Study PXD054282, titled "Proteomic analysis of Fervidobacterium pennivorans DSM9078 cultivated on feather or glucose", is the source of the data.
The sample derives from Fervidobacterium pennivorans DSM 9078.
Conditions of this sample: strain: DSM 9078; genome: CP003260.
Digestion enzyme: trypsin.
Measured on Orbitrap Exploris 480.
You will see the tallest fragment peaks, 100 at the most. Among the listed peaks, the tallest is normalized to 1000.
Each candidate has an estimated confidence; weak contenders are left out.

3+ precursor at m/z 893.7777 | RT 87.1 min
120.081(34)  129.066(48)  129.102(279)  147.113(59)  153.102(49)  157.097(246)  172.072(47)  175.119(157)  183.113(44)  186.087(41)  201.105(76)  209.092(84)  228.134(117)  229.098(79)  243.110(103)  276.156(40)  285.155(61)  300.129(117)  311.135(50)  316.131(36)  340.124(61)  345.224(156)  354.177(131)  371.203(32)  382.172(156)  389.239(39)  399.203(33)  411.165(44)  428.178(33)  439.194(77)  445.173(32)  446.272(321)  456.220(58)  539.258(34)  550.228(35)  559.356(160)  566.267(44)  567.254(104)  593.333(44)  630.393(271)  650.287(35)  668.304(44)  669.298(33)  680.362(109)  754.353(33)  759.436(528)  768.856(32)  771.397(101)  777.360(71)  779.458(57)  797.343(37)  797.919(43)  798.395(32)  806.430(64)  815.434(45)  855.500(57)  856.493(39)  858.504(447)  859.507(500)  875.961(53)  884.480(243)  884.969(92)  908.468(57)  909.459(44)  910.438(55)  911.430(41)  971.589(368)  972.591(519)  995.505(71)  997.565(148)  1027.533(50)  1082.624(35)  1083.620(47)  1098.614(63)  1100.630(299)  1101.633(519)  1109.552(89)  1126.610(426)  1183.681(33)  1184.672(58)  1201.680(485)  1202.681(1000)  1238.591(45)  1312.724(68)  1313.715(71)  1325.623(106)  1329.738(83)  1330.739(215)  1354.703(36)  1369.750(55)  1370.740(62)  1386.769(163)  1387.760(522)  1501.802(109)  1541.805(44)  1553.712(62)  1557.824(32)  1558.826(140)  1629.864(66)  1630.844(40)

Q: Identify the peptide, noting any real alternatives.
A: VGDTRIELLEPMSENSEVSGFLEK (0.99)

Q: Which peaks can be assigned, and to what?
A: 120.081 is Imm-F, 129.102 is a2, 147.113 is y1, 157.097 is b2, 276.156 is y2, 389.239 is y3, 593.333 is y5, 680.362 is y6, 771.397 is b7, 777.360 is y14++, 856.493 is a8, 884.480 is b8, 908.468 is y8, 995.505 is y9, 997.565 is b9, 1098.614 is a10, 1109.552 is y10, 1126.610 is b10, 1238.591 is y11, 1325.623 is y12, 1354.703 is b12, 1553.712 is y14

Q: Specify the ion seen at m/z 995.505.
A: m/z 995.505 is labelled y9, which refers to the last 9 residues (SEVSGFLEK), charge 1+.

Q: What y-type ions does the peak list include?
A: y1, y2, y3, y5, y6, y8, y9, y10, y11, y12 and y14.

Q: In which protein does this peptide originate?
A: Methylmalonyl-CoA epimerase (Ferpe_1627, H9UDU3), residues 49 to 72.

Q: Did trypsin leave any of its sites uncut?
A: The missed-cleavage count is 1, with no cut after R5.